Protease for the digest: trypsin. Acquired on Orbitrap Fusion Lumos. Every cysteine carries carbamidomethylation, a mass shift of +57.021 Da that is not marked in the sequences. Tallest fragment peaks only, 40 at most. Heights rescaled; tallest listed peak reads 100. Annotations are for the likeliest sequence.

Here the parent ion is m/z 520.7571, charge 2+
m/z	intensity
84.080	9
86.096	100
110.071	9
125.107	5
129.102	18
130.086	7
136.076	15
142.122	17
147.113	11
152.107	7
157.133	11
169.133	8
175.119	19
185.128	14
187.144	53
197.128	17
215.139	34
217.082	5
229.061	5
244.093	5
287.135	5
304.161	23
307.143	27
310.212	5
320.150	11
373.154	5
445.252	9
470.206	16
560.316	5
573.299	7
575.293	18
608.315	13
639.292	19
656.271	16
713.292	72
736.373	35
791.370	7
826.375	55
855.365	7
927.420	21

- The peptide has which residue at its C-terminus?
  K = lysine.

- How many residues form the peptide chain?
  Residue count: 9.

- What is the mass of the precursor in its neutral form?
  With 1.00728 as the proton mass, (m/z − 1.00728) × 2 = 1039.500 Da.

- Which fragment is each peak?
  84.080 -> immonium K-NH3; 86.096 -> immonium L/I; 129.102 -> y1-H2O; 130.086 -> y1-NH3; 136.076 -> immonium Y; 147.113 -> y1; 187.144 -> a2; 197.128 -> b2-H2O; 215.139 -> b2; 244.093 -> internal GGE; 307.143 -> y2; 310.212 -> b3-H2O; 470.206 -> y3; 656.271 -> y5; 713.292 -> y6; 826.375 -> y7; 927.420 -> y8

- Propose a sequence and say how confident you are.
  LTLGGEYCK (prob. 99%)

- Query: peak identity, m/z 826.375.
  Identity of m/z 826.375: y7 - the last 7 residues (LGGEYCK), charge 1+.

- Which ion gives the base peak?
  m/z 86.096 is labelled immonium L/I, which refers to the immonium ion of leucine or isoleucine.

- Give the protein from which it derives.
  Outer membrane protein (CTM50_03145, A0A2D3NAY9), residues 333 to 341 (not unique: other genes encoding it, 13).